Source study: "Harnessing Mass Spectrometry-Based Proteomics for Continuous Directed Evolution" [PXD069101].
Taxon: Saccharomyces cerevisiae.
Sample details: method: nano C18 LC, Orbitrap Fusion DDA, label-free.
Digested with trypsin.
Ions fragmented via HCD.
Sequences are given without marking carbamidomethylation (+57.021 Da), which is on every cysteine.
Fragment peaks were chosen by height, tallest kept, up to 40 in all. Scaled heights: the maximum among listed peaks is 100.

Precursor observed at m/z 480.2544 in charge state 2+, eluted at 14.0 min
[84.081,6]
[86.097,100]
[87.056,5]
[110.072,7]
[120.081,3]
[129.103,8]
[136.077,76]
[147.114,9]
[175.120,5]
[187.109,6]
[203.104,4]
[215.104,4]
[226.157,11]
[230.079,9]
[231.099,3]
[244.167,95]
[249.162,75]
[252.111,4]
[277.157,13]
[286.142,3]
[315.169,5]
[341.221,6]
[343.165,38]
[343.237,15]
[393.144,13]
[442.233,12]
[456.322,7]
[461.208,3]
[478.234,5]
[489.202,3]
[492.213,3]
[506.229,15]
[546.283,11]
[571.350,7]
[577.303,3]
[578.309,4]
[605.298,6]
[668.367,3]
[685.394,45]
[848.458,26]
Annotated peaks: nothing assigned
Peptide call: unidentified
Observed mass: 958.494 Da